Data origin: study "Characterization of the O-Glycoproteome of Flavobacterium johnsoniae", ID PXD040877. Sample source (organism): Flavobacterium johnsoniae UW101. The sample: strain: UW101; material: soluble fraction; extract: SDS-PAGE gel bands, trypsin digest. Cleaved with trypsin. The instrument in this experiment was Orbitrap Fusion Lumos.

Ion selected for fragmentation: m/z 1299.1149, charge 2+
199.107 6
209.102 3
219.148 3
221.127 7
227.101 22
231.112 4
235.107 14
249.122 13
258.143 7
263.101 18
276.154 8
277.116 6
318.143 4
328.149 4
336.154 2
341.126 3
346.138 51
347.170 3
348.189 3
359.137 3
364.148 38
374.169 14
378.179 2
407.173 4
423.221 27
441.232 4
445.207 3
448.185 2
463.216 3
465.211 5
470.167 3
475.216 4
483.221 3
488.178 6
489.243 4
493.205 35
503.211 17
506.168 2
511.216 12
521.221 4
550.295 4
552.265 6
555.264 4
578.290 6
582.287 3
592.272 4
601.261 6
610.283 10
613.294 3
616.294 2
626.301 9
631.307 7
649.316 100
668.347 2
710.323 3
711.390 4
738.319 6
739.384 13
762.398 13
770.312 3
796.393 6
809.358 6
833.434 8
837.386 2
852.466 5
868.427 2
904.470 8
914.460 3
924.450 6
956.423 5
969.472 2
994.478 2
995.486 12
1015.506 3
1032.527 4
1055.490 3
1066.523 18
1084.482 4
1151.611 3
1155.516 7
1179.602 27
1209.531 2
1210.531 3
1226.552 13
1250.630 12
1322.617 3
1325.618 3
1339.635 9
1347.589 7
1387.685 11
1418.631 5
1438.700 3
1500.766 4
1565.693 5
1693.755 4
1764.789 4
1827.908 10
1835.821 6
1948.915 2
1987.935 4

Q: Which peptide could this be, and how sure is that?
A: DFTFVC(cam)PTELHAFQAALPEFEK
Match confidence: 0.99
Other contenders: none found

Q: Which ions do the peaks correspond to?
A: {"649.316": "y5", "346.138": "b3-H2O", "364.148": "b3", "493.205": "b4-H2O", "1179.602": "y10", "423.221": "y3", "227.101": "internal PE", "263.101": "b2", "503.211": "internal PEFE", "235.107": "a2", "374.169": "internal PEF", "249.122": "internal FT", "762.398": "y6", "511.216": "b4", "1250.630": "y11", "1387.685": "y12", "610.283": "b5", "1827.908": "y16", "833.434": "y7", "904.470": "y8", "276.154": "y2", "258.143": "y2-H2O", "631.307": "y5-H2O", "221.127": "internal FT-CO", "1347.589": "b11", "1835.821": "b16", "552.265": "y4", "277.116": "internal EF", "578.290": "internal PTELH", "199.107": "internal PT", "488.178": "internal C(cam)PTE", "1418.631": "b12", "1565.693": "b13", "1764.789": "b15", "1500.766": "y13", "441.232": "internal PTEL", "1032.527": "y9", "328.149": "internal PTE", "592.272": "b5-H2O", "231.112": "internal FT-H2O", "1987.935": "y17", "407.173": "internal FVC(cam)", "1693.755": "b14", "483.221": "a4", "348.189": "internal TFV", "770.312": "b6", "1015.506": "y9-NH3", "582.287": "a5", "359.137": "internal C(cam)PT", "1210.531": "b10", "914.460": "y16^2+", "347.170": "internal AFQ", "341.126": "internal C(cam)PT-H2O", "209.102": "internal HA", "994.478": "y17^2+", "336.154": "a3", "1948.915": "b17"}

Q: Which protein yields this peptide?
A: Thioredoxin peroxidase (Fjoh_2117, A5FI28), residues 46 to 67.

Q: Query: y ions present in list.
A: y2, y3, y4, y5, y6, y7, y8, y9, y10, y11, y12, y13, y16 and y17.

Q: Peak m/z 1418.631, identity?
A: m/z 1418.631 is assigned as b12, that is, the first 12 residues (DFTFVCPTELHA), charge 1+.

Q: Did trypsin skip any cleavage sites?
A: No, none.